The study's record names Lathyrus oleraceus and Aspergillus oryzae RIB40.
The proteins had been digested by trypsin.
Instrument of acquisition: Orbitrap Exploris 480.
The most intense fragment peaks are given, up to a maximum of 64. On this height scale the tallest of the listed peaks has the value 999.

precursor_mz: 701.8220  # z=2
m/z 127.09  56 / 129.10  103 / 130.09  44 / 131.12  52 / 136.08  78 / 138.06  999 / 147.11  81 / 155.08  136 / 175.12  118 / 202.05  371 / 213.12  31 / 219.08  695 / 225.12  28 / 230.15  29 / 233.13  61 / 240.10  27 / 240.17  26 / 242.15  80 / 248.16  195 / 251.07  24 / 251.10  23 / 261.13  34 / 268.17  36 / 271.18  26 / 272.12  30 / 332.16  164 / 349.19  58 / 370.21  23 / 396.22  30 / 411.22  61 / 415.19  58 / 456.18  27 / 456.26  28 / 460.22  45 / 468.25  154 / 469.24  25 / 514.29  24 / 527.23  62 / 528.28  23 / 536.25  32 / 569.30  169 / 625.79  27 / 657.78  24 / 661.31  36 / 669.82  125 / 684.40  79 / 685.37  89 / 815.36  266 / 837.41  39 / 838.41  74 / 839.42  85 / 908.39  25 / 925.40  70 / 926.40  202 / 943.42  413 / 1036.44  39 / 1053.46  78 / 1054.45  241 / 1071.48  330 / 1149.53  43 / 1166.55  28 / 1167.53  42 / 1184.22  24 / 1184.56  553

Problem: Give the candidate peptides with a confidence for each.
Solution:
- AM(+15.99)LQQDMTGYTK 0.99

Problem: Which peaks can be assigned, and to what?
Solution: 129.10 [y1-H2O]; 130.09 [y1-NH3]; 136.08 [Imm-Y]; 147.11 [y1]; 155.08 [b2-CH4SO]; 219.08 [b2]; 230.15 [y2-H2O]; 233.13 [internal M(+15.99)L-CO]; 242.15 [internal LQ]; 248.16 [y2]; 261.13 [internal M(+15.99)L]; 268.17 [b3-CH4SO]; 332.16 [b3]; 370.21 [internal LQQ]; 396.22 [b4-CH4SO]; 411.22 [y3]; 460.22 [b4]; 468.25 [y4]; 527.23 [y9-H2O++]; 536.25 [y9++]; 569.30 [y5]; 669.82 [precursor-CH4SO++]; 815.36 [y7]; 926.40 [y8-NH3]; 943.42 [y8]; 1053.46 [y9-H2O]; 1054.45 [y9-NH3]; 1071.48 [y9]; 1166.55 [y10-H2O]; 1167.53 [y10-NH3]; 1184.56 [y10]

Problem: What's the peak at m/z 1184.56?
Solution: The peak at m/z 1184.56 is y10: the last 10 residues (LQQDMTGYTK), charge 1+.